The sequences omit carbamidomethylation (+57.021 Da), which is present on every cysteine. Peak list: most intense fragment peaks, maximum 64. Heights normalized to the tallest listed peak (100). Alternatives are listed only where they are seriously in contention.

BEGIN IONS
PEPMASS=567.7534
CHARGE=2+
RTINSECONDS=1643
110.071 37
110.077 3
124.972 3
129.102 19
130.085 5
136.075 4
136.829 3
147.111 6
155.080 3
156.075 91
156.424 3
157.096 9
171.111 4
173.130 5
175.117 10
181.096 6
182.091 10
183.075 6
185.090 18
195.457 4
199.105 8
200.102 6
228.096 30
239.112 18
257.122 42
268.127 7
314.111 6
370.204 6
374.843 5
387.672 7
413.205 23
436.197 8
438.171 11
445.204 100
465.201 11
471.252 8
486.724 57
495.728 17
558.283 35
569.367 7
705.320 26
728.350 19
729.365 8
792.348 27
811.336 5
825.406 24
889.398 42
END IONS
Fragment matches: y8++ at 445.204; y1 at 156.075; y9-H2O++ at 486.724; y2 at 257.122; y8 at 889.398; imm H at 110.071; y5 at 558.283; b3-H2O at 228.096; y7 at 792.348; y6 at 705.320; y8-CH4SO at 825.406; y8-CH4SO++ at 413.205; y7-CH4SO at 728.350; y2-H2O at 239.112; internal PS at 185.090; y9++ at 495.728; internal PS-CO at 157.096; internal TP at 199.105; y4 at 471.252; y8-H2O++ at 436.197; y7-H2O++ at 387.672; internal TP-H2O at 181.096; y3 at 370.204; internal TP-CO at 171.111
Best candidate: GSTPSM(ox)STITH (prob. 0.99)
PTMs: oxidation on M6
Formula: C45H75N13O19S
Precursor error: -8.8 ppm
Cleavages seen: 9 of 10
Protein match: CCR4-NOT transcription complex subunit 1 (CNOT1, A5YKK6)
Protein's organism: Homo sapiens
Precursor neutral mass: 1133.492 Da

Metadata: The sample under study is from Homo sapiens. The spectra were recorded with HCD fragmentation.